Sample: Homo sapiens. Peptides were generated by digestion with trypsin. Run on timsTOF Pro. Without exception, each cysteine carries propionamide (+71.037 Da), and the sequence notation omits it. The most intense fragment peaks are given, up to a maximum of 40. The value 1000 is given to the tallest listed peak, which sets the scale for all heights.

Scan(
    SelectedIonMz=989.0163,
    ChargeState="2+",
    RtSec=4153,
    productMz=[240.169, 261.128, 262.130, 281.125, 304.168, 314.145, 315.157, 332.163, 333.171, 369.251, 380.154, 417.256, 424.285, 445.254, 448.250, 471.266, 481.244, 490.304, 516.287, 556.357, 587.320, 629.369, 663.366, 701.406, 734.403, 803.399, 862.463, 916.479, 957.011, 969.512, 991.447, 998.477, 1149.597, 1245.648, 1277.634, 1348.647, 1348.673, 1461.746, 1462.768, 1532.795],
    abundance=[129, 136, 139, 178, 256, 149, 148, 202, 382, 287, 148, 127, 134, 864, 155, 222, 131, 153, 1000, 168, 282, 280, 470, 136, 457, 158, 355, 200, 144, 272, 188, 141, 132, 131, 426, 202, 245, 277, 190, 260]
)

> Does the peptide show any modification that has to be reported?
Yes; oxidation on M1.

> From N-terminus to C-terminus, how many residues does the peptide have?
It contains 19 residues.

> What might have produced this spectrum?
M(+15.99)LALALAESAQQASTQSLK (high, 99%)

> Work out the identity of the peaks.
261.128: b2, 304.168: a3, 332.163: b3, 369.251: LALA internal, 417.256: a4, 445.254: b4, 516.287: b5, 629.369: b6, 663.366: y6, 734.403: y7, 862.463: y8, 916.479: b9, 969.512: b10-H2O, 1277.634: y12, 1348.673: y13, 1461.746: y14, 1532.795: y15

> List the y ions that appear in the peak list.
y6, y7, y8, y12, y13, y14 and y15.

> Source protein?
Rho GTPase-activating protein 32 (ARHGAP32, A7KAX9), residues 1042 to 1060.

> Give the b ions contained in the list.
b2, b3, b4, b5, b6 and b9.

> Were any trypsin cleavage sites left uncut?
None.